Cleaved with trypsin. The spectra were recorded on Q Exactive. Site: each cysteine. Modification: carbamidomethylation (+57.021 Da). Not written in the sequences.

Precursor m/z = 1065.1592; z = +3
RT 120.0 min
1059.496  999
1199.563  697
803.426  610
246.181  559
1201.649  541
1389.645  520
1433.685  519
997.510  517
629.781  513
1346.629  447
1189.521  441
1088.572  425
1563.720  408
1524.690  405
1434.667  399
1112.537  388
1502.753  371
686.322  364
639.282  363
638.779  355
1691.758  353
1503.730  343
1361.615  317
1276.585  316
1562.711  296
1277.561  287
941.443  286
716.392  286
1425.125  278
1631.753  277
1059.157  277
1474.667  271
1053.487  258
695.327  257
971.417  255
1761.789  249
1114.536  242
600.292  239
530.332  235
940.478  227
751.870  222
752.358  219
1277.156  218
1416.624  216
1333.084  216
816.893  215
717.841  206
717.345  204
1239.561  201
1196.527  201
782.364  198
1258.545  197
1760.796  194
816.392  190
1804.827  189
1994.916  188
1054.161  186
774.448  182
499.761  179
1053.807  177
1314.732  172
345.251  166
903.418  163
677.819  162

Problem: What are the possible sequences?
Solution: SQANPSRDDFASLLEESFSDGHSGEGQVVK
Assignment confidence: 99%

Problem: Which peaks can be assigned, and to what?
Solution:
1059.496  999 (parent-NH3^3+)
1199.563  697 (y12)
803.426  610 (y8)
246.181  559 (y2)
1201.649  541 (?)
1389.645  520 (b13)
1433.685  519 (y14)
997.510  517 (y10)
629.781  513 (b12-H2O^2+)
1346.629  447 (y13)
1189.521  441 (b11)
1088.572  425 (?)
1563.720  408 (y15 isotope)
1524.690  405 (?)
1434.667  399 (?)
1112.537  388 (y11)
1502.753  371 (b14)
686.322  364 (b13-H2O^2+)
639.282  363 (b12^2+ isotope)
638.779  355 (b12^2+)
1691.758  353 (y16)
1503.730  343 (?)
1361.615  317 (?)
1276.585  316 (?)
1562.711  296 (y15)
1277.561  287 (?)
941.443  286 (?)
716.392  286 (y7)
1425.125  278 (b27^2+)
1631.753  277 (b15)
1059.157  277 (parent-H2O^3+)
1474.667  271 (b28^2+)
1053.487  258 (?)
695.327  257 (b13^2+)
971.417  255 (b9)
1761.789  249 (b16 isotope)
1114.536  242 (?)
600.292  239 (y12^2+)
530.332  235 (y5)
940.478  227 (y9)
751.870  222 (b14^2+)
752.358  219 (?)
1277.156  218 (?)
1416.624  216 (y14-NH3)
1333.084  216 (?)
816.893  215 (b15^2+ isotope)
717.841  206 (y14^2+ isotope)
717.345  204 (y14^2+)
1239.561  201 (b23^2+)
1196.527  201 (?)
782.364  198 (?)
1258.545  197 (b12-H2O)
1760.796  194 (b16)
816.392  190 (b15^2+)
1804.827  189 (y17)
1994.916  188 (b18)
1054.161  186 (?)
774.448  182 (?)
499.761  179 (?)
1053.807  177 (?)
1314.732  172 (?)
345.251  166 (y3)
903.418  163 (?)
677.819  162 (?)

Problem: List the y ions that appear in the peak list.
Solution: y2, y3, y5, y7, y8, y9, y10, y11, y12, y13, y14, y15, y16 and y17.

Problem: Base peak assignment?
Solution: The ion observed at m/z 1059.496 is parent-NH3^3+. It represents the whole peptide after loss of ammonia.